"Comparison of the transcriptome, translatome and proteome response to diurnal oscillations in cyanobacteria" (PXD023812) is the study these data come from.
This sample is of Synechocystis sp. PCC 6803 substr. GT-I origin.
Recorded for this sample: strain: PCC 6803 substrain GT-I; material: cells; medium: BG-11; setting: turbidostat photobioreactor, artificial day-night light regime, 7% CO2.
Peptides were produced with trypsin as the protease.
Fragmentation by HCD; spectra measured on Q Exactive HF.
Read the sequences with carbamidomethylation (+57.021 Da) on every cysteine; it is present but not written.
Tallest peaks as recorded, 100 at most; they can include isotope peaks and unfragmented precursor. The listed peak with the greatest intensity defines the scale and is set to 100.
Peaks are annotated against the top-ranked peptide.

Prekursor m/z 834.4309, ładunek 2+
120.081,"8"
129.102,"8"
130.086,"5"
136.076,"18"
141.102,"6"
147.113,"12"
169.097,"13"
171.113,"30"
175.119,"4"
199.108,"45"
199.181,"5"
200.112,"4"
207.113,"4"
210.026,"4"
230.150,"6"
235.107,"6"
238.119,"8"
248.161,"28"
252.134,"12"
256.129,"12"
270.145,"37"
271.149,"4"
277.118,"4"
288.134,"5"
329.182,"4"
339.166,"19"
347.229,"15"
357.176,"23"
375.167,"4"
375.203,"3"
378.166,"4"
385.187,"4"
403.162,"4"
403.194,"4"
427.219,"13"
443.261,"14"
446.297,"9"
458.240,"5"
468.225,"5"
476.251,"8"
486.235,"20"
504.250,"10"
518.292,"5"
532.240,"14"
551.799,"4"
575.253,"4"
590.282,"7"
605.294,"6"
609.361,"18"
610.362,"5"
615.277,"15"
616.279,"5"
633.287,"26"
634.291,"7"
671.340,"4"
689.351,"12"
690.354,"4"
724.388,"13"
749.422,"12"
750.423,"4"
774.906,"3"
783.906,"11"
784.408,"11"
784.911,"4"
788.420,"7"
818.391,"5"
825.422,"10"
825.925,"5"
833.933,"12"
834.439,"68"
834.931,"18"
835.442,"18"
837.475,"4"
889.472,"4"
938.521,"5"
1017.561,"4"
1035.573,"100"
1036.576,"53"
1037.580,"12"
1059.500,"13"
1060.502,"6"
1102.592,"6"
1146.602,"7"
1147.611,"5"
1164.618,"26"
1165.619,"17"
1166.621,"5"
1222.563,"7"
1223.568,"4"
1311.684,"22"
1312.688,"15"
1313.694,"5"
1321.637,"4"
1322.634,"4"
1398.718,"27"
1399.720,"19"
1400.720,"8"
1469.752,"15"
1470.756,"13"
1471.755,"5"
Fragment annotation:
- 1035.57: y9
- 1036.58: y9 isotope
- 199.11: b2
- 270.15: b3
- 171.11: a2
- 248.16: y2
- 1398.72: y12
- 633.29: b6
- 1164.62: y10
- 357.18: b4
- 1311.68: y11
- 486.24: b5-18
- 339.17: b4-18
- 1399.72: y12 isotope
- 136.08: imm. Y
- 609.36: y5
- 1165.62: y10 isotope
- 347.23: y3
- 1469.75: y13
- 615.28: b6-18
- 1312.69: y11 isotope
- 532.24: int(PASFE)
- 1470.76: y13 isotope
- 1059.50: b10
- 427.22: int(PTID)
- 724.39: y6
- 169.10: int(PA)
- 256.13: int(PAS)
- 252.13: b3-18
- 147.11: y1
- 689.35: int(PTIDYV)
- 1037.58: y9 2nd isotope
- 784.41: y14^2 isotope
- 783.91: y14^2
- 504.25: b5
- 825.42: p-18^2
- 446.30: y4
- 1400.72: y12 2nd isotope
- 476.25: a5
- 129.10: y1-18
- 120.08: imm. F
- 238.12: int(PAS-18)
- 634.29: b6 isotope
- 1222.56: b11
- 1146.60: y10-18
- 590.28: int(PTIDY)
- 605.29: a6
- 141.10: int(PA-28)
- 230.15: y2-18
- 1060.50: b10 isotope
- 235.11: int(SF)
- 825.93: p-18^2 isotope
- 1147.61: y10-18 isotope
- 130.09: y1-17
- 1313.69: y11 2nd isotope
- 1166.62: y10 2nd isotope
- 518.29: y9^2
- 938.52: y8
- 610.36: y5 isotope
- 616.28: b6-18 isotope
- 1471.76: y13 2nd isotope
- 1017.56: y9-18
- 837.48: y7
- 329.18: a4
- 690.35: int(PTIDYV) isotope
- 277.12: int(FE)
- 784.91: y14^2 2nd isotope
- 271.15: b3 isotope
- 378.17: int(DYV)
- 1321.64: b12
- 1223.57: b11 isotope
- 207.11: int(SF-28)
- 1322.63: b12 isotope
- 200.11: b2 isotope
- 774.91: y14-18^2
ID: TPASFEPTIDYVVTK
How sure: firm, 99%
Calculated monoisotopic mass: 1666.8454 Da
Precursor error: +1.1 ppm
Source protein: Carbamoyl phosphate synthase large chain (carB, Q55756)
Protein positions: 344-358
Species: Synechocystis sp.
Observed mass: 1666.847 Da